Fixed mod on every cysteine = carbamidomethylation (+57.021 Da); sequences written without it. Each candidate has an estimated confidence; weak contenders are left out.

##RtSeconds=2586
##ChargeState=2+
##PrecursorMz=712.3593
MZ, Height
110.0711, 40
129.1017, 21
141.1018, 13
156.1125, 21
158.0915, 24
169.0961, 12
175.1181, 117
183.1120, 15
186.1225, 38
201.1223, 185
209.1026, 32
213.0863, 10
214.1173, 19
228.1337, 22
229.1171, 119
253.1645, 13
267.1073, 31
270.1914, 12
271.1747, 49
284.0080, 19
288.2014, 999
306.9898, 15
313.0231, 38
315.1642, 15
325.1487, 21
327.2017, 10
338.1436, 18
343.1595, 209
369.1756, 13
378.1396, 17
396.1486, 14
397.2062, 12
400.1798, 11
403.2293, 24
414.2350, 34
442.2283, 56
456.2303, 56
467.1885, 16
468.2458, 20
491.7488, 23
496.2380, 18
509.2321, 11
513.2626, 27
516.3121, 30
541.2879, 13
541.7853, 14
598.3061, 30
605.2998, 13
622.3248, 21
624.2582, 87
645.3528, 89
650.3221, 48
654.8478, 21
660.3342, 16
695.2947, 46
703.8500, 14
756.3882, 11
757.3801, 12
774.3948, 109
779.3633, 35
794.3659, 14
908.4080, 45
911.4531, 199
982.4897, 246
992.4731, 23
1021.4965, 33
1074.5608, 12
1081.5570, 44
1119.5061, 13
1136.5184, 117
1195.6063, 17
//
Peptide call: DLNVAHEEIDLR (99%)
Mods: none | Calculated monoisotopic mass: 1422.7103 Da | Bond coverage: 11 of 11 | Protein: DNA repair nuclease/redox regulator APEX1 (APEX1, P27695) | Protein positions: 210-221 | Residues the ladder does not order: none
Peak assignments: 110.0711 = imm. H; 158.0915 = y1-NH3; 175.1181 = y1; 186.1225 = int(NV-CO); 201.1223 = a2; 209.1026 = int(AH); 214.1173 = int(NV); 228.1337 = int(LN); 229.1171 = b2; 267.1073 = int(HE); 270.1914 = y2-H2O; 271.1747 = y2-NH3; 288.2014 = y2; 315.1642 = a3; 325.1487 = b3-H2O; 327.2017 = int(LNV); 338.1436 = int(AHE); 343.1595 = b3; 378.1396 = int(HEE-H2O); 396.1486 = int(HEE); 403.2293 = y3; 414.2350 = a4; 442.2283 = b4; 456.2303 = y7²⁺; 467.1885 = int(AHEE); 491.7488 = y8²⁺; 496.2380 = b5-NH3; 509.2321 = int(HEEI); 513.2626 = b5; 516.3121 = y4; 541.2879 = y9²⁺; 541.7853 = y9²⁺ iso1; 598.3061 = y10²⁺; 622.3248 = a6; 645.3528 = y5; 650.3221 = b6; 654.8478 = y11²⁺; 703.8500 = p-NH3²⁺; 756.3882 = y6-H2O; 774.3948 = y6; 779.3633 = b7; 908.4080 = b8; 911.4531 = y7; 982.4897 = y8; 1021.4965 = b9; 1081.5570 = y9; 1136.5184 = b10; 1195.6063 = y10

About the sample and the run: Species sampled: Homo sapiens. Spectra were acquired by HCD fragmentation.